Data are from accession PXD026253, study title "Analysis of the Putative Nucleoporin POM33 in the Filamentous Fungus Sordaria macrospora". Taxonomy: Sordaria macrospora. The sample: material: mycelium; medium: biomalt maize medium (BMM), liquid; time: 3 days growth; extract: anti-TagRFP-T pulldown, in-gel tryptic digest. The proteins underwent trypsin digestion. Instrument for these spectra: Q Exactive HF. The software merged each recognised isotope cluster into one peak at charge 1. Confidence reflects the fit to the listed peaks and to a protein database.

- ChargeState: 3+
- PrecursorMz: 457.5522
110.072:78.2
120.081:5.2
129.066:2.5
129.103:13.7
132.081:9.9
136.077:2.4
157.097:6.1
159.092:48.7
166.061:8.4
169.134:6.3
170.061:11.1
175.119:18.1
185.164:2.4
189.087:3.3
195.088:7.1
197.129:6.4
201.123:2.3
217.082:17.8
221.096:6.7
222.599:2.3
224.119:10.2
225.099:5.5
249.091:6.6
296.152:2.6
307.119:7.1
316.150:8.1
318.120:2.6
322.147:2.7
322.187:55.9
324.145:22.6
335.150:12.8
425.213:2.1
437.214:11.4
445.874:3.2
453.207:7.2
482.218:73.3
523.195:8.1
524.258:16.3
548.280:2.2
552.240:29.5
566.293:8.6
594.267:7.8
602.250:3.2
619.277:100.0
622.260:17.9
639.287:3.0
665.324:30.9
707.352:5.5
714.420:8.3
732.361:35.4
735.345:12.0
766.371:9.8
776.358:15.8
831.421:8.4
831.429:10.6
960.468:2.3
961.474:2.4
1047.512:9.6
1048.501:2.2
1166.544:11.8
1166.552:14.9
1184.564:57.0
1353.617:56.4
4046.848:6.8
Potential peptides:
#1 WHSEVLHFC[Carbamidomethyl]R (99%)
PTMs: carbamidomethylation on C9
Molecular formula: C62H87N19O15S
Monoisotopic mass: 1369.6350 Da
Mass error: -0.1 ppm
Share of listed intensity explained: 57%
Cleavages seen: 9 of 9
Protein: RHO1 protein (SMACR_06239, A0A8S8ZPP4)
Position in protein: 100-109
Organism: Sordaria macrospora
Neutral mass: 1369.635 Da
Peaks accounted for:
- 110.072: imm(H)
- 120.081: imm(F)
- 159.092: imm(W)
- 175.119: y(1)
- 189.087: int SE-CO
- 217.082: int SE
- 225.099: int HS
- 296.152: a(2)
- 316.150: int SEV
- 318.120: y(2)-NH3
- 324.145: b(2)
- 335.150: y(2)
- 453.207: int HSEV
- 482.218: y(3)
- 524.258: y(8) 2+
- 602.250: y(4)-NH3
- 619.277: y(4)
- 639.287: b(5)
- 732.361: y(5)
- 831.429: y(6)
- 960.468: y(7)
- 961.474: y(7) isotope
- 1047.512: y(8)
- 1166.552: y(9)-H2O
- 1184.564: y(9)